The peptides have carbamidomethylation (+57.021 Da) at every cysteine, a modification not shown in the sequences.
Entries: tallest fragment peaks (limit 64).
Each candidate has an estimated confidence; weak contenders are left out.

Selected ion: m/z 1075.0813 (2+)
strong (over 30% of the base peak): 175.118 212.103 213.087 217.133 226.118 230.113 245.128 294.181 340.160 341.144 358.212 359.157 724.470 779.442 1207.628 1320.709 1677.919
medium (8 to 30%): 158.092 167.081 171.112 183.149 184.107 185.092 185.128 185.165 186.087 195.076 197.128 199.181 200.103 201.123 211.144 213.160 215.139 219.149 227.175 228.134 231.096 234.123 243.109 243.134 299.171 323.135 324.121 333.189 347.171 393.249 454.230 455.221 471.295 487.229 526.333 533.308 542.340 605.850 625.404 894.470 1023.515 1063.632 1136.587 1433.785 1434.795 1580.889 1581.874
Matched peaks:
mz,ion
158.092,y1-NH3
175.118,y1
183.149,LP-CO internal
185.128,LA internal
197.128,IT-H2O internal
199.181,LL-CO internal
201.123,SI internal
211.144,LP internal
212.103,b2-H2O
213.087,b2-NH3
215.139,IT internal
217.133,PF-CO internal
227.175,LL internal
230.113,b2
231.096,TE internal
243.134,EL internal
245.128,PF internal
333.189,y3
341.144,b3-H2O
358.212,LPF internal
359.157,b3
454.230,b4-H2O
455.221,b4-NH3
471.295,LPFL internal
533.308,y5
779.442,y7
894.470,y8
1023.515,y9
1136.587,y10
1207.628,y11
1320.709,y12
1433.785,y13
1434.795,y13 isotope
1580.889,y14
1677.919,y15
Candidate peptides:
  QTELPFLLAIEDVFSITGR (confident)
PTMs: none | Elemental formula: C99H157N23O30 | Monoisotopic mass: 2148.1467 Da | Share of listed intensity explained: 66% | Backbone bonds with an ion: 14 of 18 | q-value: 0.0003 | Precursor neutral mass: 2148.148 Da

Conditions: Proteins were proteolysed with trypsin. Fragmentation = HCD.